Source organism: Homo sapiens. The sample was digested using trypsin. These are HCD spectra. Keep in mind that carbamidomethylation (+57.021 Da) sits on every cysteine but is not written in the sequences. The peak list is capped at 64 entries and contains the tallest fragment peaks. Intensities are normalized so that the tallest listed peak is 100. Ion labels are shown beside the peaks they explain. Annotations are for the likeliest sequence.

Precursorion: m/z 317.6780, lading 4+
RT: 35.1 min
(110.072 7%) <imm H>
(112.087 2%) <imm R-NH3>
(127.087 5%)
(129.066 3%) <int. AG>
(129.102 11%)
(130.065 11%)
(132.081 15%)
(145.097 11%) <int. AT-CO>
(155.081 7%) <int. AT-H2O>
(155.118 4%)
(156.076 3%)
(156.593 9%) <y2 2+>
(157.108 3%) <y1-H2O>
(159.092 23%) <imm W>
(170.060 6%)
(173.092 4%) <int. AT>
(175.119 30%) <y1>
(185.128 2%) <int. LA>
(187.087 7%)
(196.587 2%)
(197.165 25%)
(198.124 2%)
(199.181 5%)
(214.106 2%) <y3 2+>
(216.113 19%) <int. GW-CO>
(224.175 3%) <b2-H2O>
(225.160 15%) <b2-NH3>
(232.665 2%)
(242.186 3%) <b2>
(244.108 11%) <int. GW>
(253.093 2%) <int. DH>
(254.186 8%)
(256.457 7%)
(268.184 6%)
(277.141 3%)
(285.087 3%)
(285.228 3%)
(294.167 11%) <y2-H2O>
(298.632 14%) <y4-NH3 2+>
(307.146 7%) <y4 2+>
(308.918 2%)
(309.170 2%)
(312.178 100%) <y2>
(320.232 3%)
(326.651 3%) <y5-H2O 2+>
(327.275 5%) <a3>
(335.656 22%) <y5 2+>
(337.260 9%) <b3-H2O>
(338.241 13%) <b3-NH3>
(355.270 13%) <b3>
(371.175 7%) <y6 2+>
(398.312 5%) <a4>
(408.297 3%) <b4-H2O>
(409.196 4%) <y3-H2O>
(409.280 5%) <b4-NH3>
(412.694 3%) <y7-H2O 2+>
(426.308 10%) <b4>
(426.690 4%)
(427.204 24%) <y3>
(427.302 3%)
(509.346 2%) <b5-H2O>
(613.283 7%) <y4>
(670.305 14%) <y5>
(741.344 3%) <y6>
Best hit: KILATAGWDHR
Conf.: confident
Close rivals: none found
PTMs: none
Elemental formula: C57H90N18O15
Calculated monoisotopic mass: 1266.6833 Da
Precursor mass error: -0.3 ppm
Cleavages seen: 9 of 10
Measured neutral mass: 1266.683 Da
Order not shown by the fragments: K1-I2